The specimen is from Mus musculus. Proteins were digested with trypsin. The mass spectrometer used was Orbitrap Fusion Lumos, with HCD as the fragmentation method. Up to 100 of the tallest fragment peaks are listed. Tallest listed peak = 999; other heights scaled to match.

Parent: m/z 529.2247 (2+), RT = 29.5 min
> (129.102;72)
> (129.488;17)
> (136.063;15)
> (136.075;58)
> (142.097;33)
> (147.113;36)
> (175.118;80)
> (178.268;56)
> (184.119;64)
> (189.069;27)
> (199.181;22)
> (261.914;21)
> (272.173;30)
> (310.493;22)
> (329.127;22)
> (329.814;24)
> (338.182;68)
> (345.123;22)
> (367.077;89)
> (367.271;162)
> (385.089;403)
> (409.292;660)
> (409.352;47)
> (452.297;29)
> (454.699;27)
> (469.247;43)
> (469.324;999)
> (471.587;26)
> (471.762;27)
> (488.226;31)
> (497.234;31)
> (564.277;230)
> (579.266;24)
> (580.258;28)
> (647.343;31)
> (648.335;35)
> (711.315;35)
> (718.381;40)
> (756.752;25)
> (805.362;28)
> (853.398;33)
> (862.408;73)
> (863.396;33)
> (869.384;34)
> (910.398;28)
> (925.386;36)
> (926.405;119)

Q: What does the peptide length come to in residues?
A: Residue count: 9.

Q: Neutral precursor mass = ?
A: 1056.435 Da = 2 × (m/z − 1.00728).

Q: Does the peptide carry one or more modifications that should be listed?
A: Yes - oxidation on M5.

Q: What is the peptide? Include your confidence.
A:
1. MGGTM(+15.99)PEYR (99%)

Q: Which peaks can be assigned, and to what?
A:
| m/z | ion |
|---|---|
| 564.28 | y4 |
| 926.41 | y8 |
| 175.12 | y1 |
| 862.41 | y8-CH4SO |
| 338.18 | y2 |
| 136.08 | imm. Y |
| 711.32 | y5 |
| 869.38 | y7 |
| 189.07 | b2 |
| 454.70 | y8-H2O++ |
| 329.13 | b4-H2O |

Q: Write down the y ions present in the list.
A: y1, y2, y4, y5, y7 and y8.

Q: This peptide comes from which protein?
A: Glycine N-acyltransferase (Glyat, Q91XE0), residues 230 to 238.